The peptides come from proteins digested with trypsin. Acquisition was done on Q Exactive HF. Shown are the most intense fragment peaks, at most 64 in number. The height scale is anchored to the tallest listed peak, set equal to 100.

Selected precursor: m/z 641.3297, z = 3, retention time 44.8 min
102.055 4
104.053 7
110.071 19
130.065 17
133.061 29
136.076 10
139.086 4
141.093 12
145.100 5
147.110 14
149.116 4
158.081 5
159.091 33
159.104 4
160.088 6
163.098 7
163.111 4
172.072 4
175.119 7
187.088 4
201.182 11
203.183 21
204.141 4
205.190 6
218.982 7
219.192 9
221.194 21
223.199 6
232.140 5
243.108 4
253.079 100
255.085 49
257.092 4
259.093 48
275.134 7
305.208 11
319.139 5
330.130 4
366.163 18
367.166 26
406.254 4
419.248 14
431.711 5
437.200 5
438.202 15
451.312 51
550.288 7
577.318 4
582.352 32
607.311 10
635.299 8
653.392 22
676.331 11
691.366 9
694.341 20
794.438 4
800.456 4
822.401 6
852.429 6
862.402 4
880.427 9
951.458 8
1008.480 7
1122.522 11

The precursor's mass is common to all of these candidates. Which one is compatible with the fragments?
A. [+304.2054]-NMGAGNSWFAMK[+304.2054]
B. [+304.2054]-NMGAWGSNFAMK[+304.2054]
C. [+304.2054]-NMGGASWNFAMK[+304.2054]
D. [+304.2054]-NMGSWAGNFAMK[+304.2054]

D. Matched b and y ions per candidate: 8 for A, 9 for B, 10 for C and 12 for D.

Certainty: 99%
What each peak is:
  451.31 y1+ +K[+304.2054]
  582.35 y2+ +M
  653.39 y3+ +A
  800.46 y4+ +F
  419.25 b1+ +[+304.2054]-N
  550.29 b2+ +M
  607.31 b3+ +G
  694.34 b4+ +S
  880.43 b5+ +W
  951.46 b6+ +A
  1008.48 b7+ +G
  1122.52 b8+ +N
  676.33 b4-H2O+
  862.40 b5-H2O+
  852.43 a5+
  243.11 AGN internal
  319.14 GNF internal
  104.05 Imm-M
  159.09 Imm-W
  305.21 cleaved tag